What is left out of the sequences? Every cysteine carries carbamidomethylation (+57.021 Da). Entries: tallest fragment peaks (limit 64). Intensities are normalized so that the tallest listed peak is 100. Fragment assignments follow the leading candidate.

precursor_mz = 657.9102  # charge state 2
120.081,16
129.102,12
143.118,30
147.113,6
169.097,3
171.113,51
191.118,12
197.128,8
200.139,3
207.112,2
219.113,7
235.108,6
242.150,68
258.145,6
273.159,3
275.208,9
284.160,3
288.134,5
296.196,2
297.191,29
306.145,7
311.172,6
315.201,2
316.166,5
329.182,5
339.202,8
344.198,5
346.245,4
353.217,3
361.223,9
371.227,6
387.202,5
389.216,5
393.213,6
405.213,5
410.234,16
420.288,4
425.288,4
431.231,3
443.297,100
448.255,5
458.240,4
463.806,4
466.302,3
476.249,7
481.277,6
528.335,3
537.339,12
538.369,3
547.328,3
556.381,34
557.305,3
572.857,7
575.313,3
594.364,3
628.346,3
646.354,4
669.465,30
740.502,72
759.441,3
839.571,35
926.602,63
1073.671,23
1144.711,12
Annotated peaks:
ion	m/z
y1 +K	147.113
y2 +K	275.208
y3 +A	346.245
y4 +P	443.297
y5 +L	556.381
y6 +I	669.465
y7 +A	740.502
y8 +V	839.571
y8^2	420.288
y9 +S	926.602
y9^2	463.806
y10 +F	1073.671
y10^2	537.339
y11 +A	1144.711
y11^2	572.857
b2 +GL	171.113
b3 +A	242.150
b4 +F	389.216
b5 +S	476.249
b6 +V	575.313
b7 +A	646.354
b8 +I	759.441
y1-H2O	129.102
y4-H2O	425.288
y10-H2O^2	528.335
b5-H2O	458.240
b6-H2O	557.305
b7-H2O	628.346
a2	143.118
a4	361.223
a5	448.255
a6	547.328
PA internal	169.097
AF-CO internal	191.118
AK internal	200.139
FS-CO internal	207.112
AF internal	219.113
FS internal	235.108
SVA internal	258.145
AFS-H2O internal	288.134
PAK internal	297.191
AFS internal	306.145
SVAI internal	371.227
AFSV internal	405.213
imm(F)	120.081
Plausible peptides:
* GLAFSVAILPAKK (prob. 0.99)
Formula: C63H107N15O15
Monoisotopic mass: 1313.8071 Da
Observed mass: 1313.806 Da
Order not shown by the fragments: G1-L2

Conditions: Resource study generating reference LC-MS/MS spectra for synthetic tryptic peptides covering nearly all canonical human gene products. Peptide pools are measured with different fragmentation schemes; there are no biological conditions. Conditions of this sample: run type: standard. Fragmentation was carried out by HCD. No biological sample was used; the peptides were synthesised.